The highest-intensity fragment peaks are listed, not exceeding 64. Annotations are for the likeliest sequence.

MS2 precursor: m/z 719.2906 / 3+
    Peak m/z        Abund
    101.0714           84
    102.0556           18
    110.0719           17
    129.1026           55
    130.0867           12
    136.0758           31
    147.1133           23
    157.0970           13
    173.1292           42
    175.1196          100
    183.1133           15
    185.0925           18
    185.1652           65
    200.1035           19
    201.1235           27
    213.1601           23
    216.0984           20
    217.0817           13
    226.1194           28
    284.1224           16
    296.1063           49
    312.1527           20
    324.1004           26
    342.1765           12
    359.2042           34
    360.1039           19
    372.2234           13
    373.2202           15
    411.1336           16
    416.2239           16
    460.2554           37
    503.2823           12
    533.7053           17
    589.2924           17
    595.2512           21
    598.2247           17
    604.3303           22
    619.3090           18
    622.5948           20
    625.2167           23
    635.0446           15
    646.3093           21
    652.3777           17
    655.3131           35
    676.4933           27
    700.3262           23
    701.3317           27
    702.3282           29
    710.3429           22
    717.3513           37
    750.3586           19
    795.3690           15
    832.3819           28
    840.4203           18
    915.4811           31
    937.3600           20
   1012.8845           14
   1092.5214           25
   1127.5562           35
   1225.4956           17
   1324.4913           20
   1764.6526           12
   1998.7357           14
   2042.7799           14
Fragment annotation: y(1) at 175.12, y(3) at 359.20, y(4) at 460.26, y(5) at 589.29, y(6) at 717.35, y(7) at 832.38, y(18) at 2042.78, b(2) at 201.12, b(9) at 937.36, b(12) at 1324.49, y(3)-NH3 at 342.18, y(6)-NH3 at 700.33, y(18)-H2O^2 at 1012.88, b(2)-H2O at 183.11, b(3)-H2O at 312.15, a(2) at 173.13, Imm-Q at 101.07, Imm-E at 102.06
Candidate sequences:
- LSEGSQPAEEEEDQETPSR with a calcium ion in place of two protons (+37.947 Da); the site is not settled [probable]
Source protein: Apoptotic chromatin condensation inducer in the nucleus (ACIN1, Q9UKV3)
Residues: 239-257
Organism: Homo sapiens
Precursor neutral mass: 2154.850 Da

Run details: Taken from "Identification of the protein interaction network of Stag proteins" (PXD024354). The sample is from Homo sapiens. Sample conditions: strain: HCT116 RAD21-mAID-mClover OsTIR1; material: chromatin-bound protein immunoprecipitate. Peptides were produced with trypsin as the protease. Tandem mass spectra were obtained on Q Exactive. Note that fragments of known charge are reported as if singly charged.